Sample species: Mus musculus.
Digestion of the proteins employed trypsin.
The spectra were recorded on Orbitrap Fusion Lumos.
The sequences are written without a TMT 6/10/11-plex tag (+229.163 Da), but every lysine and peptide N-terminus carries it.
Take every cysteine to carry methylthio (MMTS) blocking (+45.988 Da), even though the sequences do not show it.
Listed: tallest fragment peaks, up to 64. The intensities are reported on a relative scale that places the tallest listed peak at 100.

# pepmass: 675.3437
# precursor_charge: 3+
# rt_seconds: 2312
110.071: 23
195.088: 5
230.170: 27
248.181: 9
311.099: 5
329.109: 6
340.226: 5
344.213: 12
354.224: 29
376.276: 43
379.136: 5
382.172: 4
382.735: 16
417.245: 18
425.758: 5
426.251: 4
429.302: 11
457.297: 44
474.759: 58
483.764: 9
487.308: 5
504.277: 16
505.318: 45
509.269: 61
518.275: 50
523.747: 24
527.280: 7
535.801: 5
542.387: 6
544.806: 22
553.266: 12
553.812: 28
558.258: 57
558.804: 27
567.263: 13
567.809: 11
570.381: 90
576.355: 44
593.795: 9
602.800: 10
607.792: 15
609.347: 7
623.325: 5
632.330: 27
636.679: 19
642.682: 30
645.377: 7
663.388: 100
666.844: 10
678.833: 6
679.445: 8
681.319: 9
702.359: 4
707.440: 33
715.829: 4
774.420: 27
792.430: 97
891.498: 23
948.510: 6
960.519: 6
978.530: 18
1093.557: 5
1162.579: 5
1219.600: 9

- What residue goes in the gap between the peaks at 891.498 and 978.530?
  It works out to 87.032, which fits serine (S) (residue mass 87.032).

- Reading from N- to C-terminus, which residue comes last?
  The residue is lysine (K).

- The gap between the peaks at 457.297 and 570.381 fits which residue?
  The match is leucine or isoleucine (L/I): gap 113.084, residue mass 113.084.

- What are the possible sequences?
  - NIIHGS[+79.9663]DSVESAEK - 0.99

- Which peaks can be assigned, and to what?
  110.071 immonium H | 195.088 internal-HG | 230.170 tag ion | 344.213 b1 | 354.224 b4^2 | 376.276 y1 | 382.735 b5^2 | 417.245 b6-H3PO4^2 | 429.302 a2 | 457.297 b2 | 474.759 b7-H3PO4^2 | 487.308 y2-H2O | 505.318 y2 | 518.275 b8-H3PO4^2 | 523.747 b7^2 | 542.387 a3 | 558.258 b8-H2O^2 | 567.263 b8^2 | 567.809 b9-H3PO4^2 | 570.381 b3 | 576.355 y3 | 607.792 b9-H2O^2 | 632.330 b10-H3PO4^2 | 642.682 prec-H3PO4^3 | 645.377 y4-H2O | 663.388 y4 | 678.833 y11-H3PO4^2 | 679.445 a4 | 681.319 b10^2 | 707.440 b4 | 715.829 b11-H2O^2 | 774.420 y5-H2O | 792.430 y5 | 891.498 y6 | 948.510 b7-H3PO4 | 960.519 y7-H2O | 978.530 y7 | 1093.557 y8 | 1162.579 y9-H3PO4 | 1219.600 y10-H3PO4

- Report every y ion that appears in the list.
  y1, y2, y3, y4, y5, y6, y7 and y8.